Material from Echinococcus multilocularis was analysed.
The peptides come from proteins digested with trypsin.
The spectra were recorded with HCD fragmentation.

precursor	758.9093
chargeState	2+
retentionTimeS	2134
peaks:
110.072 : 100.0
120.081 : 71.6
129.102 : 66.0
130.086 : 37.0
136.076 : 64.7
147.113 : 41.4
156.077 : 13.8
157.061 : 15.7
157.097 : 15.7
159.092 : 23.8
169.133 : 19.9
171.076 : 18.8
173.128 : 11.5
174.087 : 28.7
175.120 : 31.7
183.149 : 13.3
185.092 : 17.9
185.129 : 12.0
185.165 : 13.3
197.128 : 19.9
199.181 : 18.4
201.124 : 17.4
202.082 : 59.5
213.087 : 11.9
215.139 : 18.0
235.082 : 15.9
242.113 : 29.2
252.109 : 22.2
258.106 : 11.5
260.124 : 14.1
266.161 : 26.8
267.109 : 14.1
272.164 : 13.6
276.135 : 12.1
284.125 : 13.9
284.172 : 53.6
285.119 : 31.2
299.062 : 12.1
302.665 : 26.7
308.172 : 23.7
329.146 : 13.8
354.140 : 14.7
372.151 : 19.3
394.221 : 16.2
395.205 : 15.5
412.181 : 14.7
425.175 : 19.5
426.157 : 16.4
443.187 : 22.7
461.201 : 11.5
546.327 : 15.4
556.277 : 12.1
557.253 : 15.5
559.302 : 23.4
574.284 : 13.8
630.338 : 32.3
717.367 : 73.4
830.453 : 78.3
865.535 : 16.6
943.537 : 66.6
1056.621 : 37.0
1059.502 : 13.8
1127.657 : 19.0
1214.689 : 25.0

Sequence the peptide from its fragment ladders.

From precursor m/z 758.9093 and charge 2+, the neutral mass comes to 1515.804 Da.

For the y series, read from the C-terminus and start from water plus a proton (19.018):
y1 147.113: +128.095 = K
y2 284.172: +137.059 = H
y4 559.302: +275.130 = perhaps F + Q, or K + M(+15.99) (order unknown)
y5 630.338: +71.036 = A
y6 717.367: +87.029 = S
y7 830.453: +113.086 = L/I
y8 943.537: +113.084 = L/I
y9 1056.621: +113.084 = L/I
y10 1127.657: +71.036 = A
y11 1214.689: +87.032 = S
The gap from the last y ion to the whole peptide (MH+) is 302.12, which corresponds to an unread stretch

Starting from a proton (1.007), the b series reads from the N-terminus:
b2 202.082: +201.075 = perhaps N + S (order unknown)
b? 461.201: +259.119 = perhaps C(+57.02) + V, or K + M, or M + Q (order unknown)
b? 574.284: +113.083 = L/I

Across the two ladders, b 202.082 to the complement of y 1214.689: 101.05 = T

Sequence with mass gaps: <201.075>TSALLLSA<275.130>HK. Mass does not tell L from I, so L stands for either.

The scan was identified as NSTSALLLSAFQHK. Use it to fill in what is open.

201.075 = NS (calculated 201.075)
275.130 = FQ (calculated 275.127)
Whole peptide: calculated 1515.805 Da, measured 1515.804.

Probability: 0.99
Fragment ions:
147.113	y1
284.172	y2
559.302	y4
630.338	y5
717.367	y6
830.453	y7
943.537	y8
1056.621	y9
1127.657	y10
1214.689	y11
202.082	b2
461.201	b5
574.284	b6
129.102	y1-H2O
130.086	y1-NH3
266.161	y2-H2O
394.221	y3-H2O
395.205	y3-NH3
285.119	b3-H2O
372.151	b4-H2O
443.187	b5-H2O
556.277	b6-H2O
557.253	b6-NH3
174.087	a2
173.128	internal LS-CO
185.129	internal AL
201.124	internal LS
242.113	internal TSA-H2O
260.124	internal TSA
276.135	internal FQ
110.072	imm H
120.081	imm F